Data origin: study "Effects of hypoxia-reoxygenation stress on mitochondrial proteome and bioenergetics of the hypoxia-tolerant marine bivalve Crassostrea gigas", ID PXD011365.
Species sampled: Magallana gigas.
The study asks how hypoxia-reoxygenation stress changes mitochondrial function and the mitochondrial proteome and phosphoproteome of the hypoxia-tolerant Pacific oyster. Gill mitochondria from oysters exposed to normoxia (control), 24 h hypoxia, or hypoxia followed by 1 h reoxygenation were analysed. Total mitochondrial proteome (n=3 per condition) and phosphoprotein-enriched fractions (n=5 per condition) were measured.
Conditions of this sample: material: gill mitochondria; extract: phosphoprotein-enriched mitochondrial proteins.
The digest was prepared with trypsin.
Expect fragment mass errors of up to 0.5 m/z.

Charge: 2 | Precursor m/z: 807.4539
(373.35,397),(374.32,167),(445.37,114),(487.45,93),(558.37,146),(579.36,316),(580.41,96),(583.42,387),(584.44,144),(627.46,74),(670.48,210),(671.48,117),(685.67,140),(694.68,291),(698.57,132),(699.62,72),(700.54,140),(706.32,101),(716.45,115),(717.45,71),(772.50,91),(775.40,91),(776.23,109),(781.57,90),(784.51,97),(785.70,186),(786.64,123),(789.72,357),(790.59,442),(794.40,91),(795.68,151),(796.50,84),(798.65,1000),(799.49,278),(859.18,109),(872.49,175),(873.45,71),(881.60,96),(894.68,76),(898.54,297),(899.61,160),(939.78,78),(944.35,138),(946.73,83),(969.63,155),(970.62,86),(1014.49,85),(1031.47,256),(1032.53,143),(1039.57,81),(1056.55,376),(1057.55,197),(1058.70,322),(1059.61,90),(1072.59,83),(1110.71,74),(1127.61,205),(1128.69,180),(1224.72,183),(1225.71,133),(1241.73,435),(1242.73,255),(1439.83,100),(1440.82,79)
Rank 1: IIFIASANNSPLPTR [near certain]
Chemical formula: C73H120N20O21
Theoretical neutral mass: 1612.8937 Da
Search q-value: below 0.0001
Observed mass: 1612.893 Da
Annotation:
373.35,y3+
583.42,y5+
670.48,y6+
784.51,y7+
898.54,y8+
969.63,y9+
1056.55,y10+
1127.61,y11+
694.68,y13++
374.32,b3+
487.45,b4+
558.37,b5+
716.45,b7+
1031.47,b10+
1241.73,b12+
1439.83,b14+
1039.57,y10-NH3+
627.46,b6-H2O+
698.57,b7-H2O+
1014.49,b10-NH3+
1224.72,b12-NH3+
798.65,precursor-H2O++
584.44,y5+ isotope
671.48,y6+ isotope
699.62,b7-H2O+ isotope
899.61,y8+ isotope
970.62,y9+ isotope
1032.53,b10+ isotope
1057.55,y10+ isotope
1225.71,b12-NH3+ isotope
1242.73,b12+ isotope
1440.82,b14+ isotope